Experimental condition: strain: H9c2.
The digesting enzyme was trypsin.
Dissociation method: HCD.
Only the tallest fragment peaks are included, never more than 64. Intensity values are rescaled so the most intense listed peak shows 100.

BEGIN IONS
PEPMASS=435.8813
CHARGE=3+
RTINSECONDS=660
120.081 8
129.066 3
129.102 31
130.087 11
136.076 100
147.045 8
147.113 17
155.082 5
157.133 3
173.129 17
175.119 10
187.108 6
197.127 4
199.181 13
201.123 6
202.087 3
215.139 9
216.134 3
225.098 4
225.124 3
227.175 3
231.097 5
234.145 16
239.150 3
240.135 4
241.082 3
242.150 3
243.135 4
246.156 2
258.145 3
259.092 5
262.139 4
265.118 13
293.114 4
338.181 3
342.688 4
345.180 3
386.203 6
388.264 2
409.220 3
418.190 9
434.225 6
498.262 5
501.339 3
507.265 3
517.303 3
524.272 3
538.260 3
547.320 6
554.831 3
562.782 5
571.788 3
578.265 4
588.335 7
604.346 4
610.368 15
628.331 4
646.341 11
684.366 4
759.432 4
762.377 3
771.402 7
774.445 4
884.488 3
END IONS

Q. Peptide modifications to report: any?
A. None to report.

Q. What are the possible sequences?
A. YEELSHLAESK [confident, 99%]

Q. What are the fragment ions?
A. 129.10 (y1-H2O), 130.09 (y1-NH3), 136.08 (immonium Y), 147.11 (y1), 173.13 (LS-CO internal), 201.12 (LS internal), 215.14 (EL-CO internal), 216.13 (y2-H2O), 225.10 (SH internal), 225.12 (EL-H2O internal), 231.10 (EE-CO internal), 234.15 (y2), 241.08 (EE-H2O internal), 243.14 (EL internal), 259.09 (EE internal), 265.12 (a2), 293.11 (b2), 338.18 (LSH internal), 342.69 (y6^2+), 345.18 (y3-H2O), 386.20 (y7^2+), 409.22 (SHLA internal), 434.23 (y4), 498.26 (y9-H2O^2+), 507.27 (y9^2+), 562.78 (y10-H2O^2+), 571.79 (y10^2+), 684.37 (y6), 771.40 (y7), 884.49 (y8)

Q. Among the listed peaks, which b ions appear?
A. b2.

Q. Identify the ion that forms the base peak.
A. The ion immonium Y gives the peak at m/z 136.076; it corresponds to the immonium ion of tyrosine.

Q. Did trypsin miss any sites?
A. It has none.

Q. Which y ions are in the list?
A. y1, y2, y4, y6, y7, y8, y9 and y10.